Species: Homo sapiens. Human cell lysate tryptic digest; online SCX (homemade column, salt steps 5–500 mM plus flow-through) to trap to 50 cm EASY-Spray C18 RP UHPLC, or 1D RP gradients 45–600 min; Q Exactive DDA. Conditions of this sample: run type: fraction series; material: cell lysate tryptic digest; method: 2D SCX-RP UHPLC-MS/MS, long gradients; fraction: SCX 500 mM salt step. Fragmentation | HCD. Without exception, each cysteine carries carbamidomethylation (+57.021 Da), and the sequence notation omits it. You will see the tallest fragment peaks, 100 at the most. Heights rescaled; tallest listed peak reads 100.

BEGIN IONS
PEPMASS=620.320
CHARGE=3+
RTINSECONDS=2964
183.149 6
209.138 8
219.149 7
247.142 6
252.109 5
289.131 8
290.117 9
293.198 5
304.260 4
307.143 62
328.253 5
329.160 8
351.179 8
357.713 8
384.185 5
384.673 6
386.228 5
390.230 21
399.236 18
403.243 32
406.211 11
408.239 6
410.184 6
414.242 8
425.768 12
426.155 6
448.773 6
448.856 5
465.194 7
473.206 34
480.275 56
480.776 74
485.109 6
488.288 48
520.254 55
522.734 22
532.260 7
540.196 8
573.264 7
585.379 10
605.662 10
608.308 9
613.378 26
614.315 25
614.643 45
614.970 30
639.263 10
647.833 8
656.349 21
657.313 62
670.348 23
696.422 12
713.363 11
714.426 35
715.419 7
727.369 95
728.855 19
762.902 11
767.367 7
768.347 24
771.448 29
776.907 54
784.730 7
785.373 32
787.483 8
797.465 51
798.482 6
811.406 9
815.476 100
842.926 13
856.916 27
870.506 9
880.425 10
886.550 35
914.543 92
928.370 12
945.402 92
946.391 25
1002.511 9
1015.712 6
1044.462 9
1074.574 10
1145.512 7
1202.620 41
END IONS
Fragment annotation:
307.143,y2+
406.211,y3+
520.254,y4+
657.313,y5+
329.160,y5++
785.373,y6+
945.402,y7+
473.206,y7++
1044.462,y8+
522.734,y8++
1145.512,y9+
573.264,y9++
728.855,y12++
880.425,y14++
247.142,b2+
403.243,b3+
613.378,b5+
714.426,b6+
357.713,b6++
815.476,b7+
408.239,b7++
914.543,b8+
1074.574,b9+
1202.620,b10+
670.348,b11++
727.369,b12++
776.907,b13++
856.916,b14++
289.131,y2-H2O+
290.117,y2-NH3+
768.347,y6-NH3+
384.673,y6-NH3++
928.370,y7-NH3+
696.422,b6-H2O+
797.465,b7-H2O+
399.236,b7-H2O++
448.773,b8-H2O++
219.149,a2+
787.483,a7+
886.550,a8+
614.315,p-H2O+++
614.643,p-NH3+++
252.109,int HN
351.179,int HNV
426.155,int CQH
540.196,int CQHN
Possible identities:
1. VFRPITTVCQHNVCK, 99%
Formula: C80H131N25O22S2
Share of listed intensity explained: 70%
Backbone bonds with an ion: 13 of 14
From protein: E3 ubiquitin-protein ligase UHRF1 (UHRF1, Q96T88)
Residues: 731-745
Protein's organism: Homo sapiens
Observed mass: 1857.938 Da